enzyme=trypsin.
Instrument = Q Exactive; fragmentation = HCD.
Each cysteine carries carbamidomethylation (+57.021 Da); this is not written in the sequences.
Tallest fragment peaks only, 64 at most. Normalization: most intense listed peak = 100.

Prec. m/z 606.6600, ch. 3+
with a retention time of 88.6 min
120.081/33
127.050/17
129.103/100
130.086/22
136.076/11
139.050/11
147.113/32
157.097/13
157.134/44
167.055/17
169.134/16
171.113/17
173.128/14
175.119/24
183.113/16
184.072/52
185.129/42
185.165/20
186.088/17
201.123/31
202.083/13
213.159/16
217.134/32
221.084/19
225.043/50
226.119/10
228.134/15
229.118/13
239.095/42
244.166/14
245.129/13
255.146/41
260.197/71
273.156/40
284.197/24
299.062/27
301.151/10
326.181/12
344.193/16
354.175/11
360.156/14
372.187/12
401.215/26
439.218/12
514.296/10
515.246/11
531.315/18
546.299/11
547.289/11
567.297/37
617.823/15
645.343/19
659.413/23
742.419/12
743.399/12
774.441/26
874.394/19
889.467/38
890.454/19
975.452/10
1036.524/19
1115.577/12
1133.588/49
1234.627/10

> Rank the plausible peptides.
GSGVAIVTPFN[Deamidated]DKGVDLK (prob. 99%)

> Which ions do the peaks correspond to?
120.081 imm F | 127.050 b2-H2O | 129.103 y1-H2O | 130.086 y1-NH3 | 147.113 y1 | 184.072 b3-H2O | 202.083 b3 | 228.134 internal-GVA | 260.197 y2 | 273.156 a4 | 284.197 internal-VAI | 301.151 b4 | 344.193 a5 | 354.175 b5-H2O | 360.156 internal-PFN[Deamidated] | 372.187 b5 | 514.296 y5-NH3 | 531.315 y5 | 567.297 y10(2+) | 617.823 y11(2+) | 659.413 y6 | 774.441 y7 | 889.467 y8 | 1036.524 y9 | 1115.577 y10-H2O | 1133.588 y10 | 1234.627 y11

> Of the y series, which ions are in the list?
y1, y2, y5, y6, y7, y8, y9, y10 and y11.

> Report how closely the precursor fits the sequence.
By calculation the m/z is 606.6596, which means an error of +0.6 ppm.

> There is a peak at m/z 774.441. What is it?
Identity of m/z 774.441: y7 - the last 7 residues (DKGVDLK), charge 1+.

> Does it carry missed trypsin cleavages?
The peptide has 1, after K13.